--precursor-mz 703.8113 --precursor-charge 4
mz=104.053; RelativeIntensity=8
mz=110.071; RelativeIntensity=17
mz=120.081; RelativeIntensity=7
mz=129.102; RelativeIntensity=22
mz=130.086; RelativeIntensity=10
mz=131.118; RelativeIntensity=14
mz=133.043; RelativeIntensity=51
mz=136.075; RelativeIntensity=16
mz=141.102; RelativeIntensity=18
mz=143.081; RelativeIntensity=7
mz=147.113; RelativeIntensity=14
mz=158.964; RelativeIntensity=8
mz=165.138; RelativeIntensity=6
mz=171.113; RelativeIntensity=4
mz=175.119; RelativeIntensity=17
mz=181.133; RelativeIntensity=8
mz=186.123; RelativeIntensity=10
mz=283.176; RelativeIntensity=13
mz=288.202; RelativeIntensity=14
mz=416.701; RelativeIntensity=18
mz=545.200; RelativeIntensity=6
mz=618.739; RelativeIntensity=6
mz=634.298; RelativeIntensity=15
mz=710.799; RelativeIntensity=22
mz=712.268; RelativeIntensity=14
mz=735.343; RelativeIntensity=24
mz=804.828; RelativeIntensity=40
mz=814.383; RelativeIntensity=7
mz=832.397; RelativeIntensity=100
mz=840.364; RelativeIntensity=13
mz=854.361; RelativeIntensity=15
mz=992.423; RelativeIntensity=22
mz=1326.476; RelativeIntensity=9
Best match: (cam)-KPPDAGGC(cam)VHGDGDMGVLC(cam)PTGC(cam)ELR (35%); or something else (65%)
Observed mass: 2811.216 Da
Peak labels:
m/z 104.053: imm. M
m/z 110.071: imm. H
m/z 133.043: imm. C(cam)
m/z 175.119: y1
m/z 186.123: b1
m/z 283.176: b2
m/z 288.202: y2
m/z 416.701: y7++
m/z 545.200: internal-PTGC(cam)E
m/z 634.298: y5
m/z 710.799: b14++
m/z 735.343: y6
m/z 804.828: b16++
m/z 814.383: y7-H2O
m/z 832.397: y7
m/z 840.364: b8
m/z 854.361: b17++
m/z 992.423: y8

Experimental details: The material is from Rattus norvegicus. The sample: method: nanoLC-MS/MS, data-dependent acquisition, label-free. enzyme=trypsin.